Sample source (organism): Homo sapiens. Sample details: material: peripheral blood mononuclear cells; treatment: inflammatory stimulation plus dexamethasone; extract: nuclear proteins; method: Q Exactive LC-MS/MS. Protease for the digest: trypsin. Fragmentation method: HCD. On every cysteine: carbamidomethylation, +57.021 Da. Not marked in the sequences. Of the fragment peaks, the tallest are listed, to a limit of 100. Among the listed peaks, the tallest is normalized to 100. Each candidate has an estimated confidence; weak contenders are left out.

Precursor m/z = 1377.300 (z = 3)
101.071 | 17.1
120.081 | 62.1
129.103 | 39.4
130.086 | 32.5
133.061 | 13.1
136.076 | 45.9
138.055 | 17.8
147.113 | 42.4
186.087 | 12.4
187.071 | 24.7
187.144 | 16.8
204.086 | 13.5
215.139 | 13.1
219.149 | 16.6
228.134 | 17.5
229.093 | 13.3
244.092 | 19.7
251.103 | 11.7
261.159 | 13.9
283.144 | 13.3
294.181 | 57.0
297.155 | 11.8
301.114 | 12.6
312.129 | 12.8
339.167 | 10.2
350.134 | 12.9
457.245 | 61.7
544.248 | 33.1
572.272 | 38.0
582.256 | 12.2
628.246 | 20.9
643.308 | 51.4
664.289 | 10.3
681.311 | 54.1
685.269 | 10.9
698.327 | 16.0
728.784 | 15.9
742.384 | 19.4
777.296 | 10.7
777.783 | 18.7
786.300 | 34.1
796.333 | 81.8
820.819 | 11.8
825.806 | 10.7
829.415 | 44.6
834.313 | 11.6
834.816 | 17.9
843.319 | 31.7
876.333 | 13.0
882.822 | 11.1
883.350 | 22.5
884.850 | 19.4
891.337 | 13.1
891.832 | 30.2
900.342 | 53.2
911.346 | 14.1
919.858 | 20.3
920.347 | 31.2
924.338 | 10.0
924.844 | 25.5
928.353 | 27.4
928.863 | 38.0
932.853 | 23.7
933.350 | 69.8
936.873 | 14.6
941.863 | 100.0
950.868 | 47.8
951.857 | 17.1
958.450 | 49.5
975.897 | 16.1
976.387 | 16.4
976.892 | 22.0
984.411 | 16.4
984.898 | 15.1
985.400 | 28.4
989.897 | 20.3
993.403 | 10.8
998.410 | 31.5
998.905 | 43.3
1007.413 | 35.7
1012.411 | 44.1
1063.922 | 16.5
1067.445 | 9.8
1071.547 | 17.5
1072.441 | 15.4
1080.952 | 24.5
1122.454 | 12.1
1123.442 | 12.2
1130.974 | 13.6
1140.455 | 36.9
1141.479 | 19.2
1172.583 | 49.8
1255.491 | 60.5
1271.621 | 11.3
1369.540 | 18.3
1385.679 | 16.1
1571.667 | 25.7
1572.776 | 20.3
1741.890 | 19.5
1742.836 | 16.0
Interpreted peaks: {"y1": 147.113, "y2": 294.181, "y3": 457.245, "y4": 572.272, "y5": 643.308, "y6": 742.384, "y7": 829.415, "y8": 958.450, "y9": 1071.547, "y10": 1172.583, "y12": 1385.679, "y16": 1741.890, "b2": 244.092, "b3": 301.114, "b5": 544.248, "b6": 681.311, "b7": 796.333, "b8": 883.350, "b9": 1012.411, "b10": 1140.455, "b11": 1255.491, "b11²⁺": 628.246, "b12": 1369.540, "b12²⁺": 685.269, "b13²⁺": 728.784, "b14²⁺": 786.300, "b15²⁺": 843.319, "b16²⁺": 900.342, "b17²⁺": 950.868, "b18²⁺": 1007.413, "b19²⁺": 1080.952, "y1-H2O": 129.103, "y1-NH3": 130.086, "b6-NH3": 664.289, "b10-H2O": 1122.454, "b10-NH3": 1123.442, "b14-H2O²⁺": 777.296, "b14-NH3²⁺": 777.783, "b15-H2O²⁺": 834.313, "b15-NH3²⁺": 834.816, "b16-H2O²⁺": 891.337, "b16-NH3²⁺": 891.832, "b17-H2O²⁺": 941.863, "b18-H2O²⁺": 998.410, "b18-NH3²⁺": 998.905, "b19-NH3²⁺": 1072.441, "a9": 984.411, "internal QG": 186.087, "internal GE": 187.071, "internal TI-CO": 187.144, "internal TI": 215.139, "internal VQ": 228.134, "internal NN": 229.093, "internal IF": 261.159, "internal ADY": 350.134, "imm Q": 101.071, "imm F": 120.081, "imm Y": 136.076}
Peptide call: DQGSRHDSEQDNSDNNTIFVQGLGENVTIESVADYFK picked at isotope +1
Match probability: 0.90
Other candidates: none
Theoretical neutral mass: 4127.8581 Da | Explained intensity: 70% | Protein match: RNA-binding protein FUS (FUS, P35637)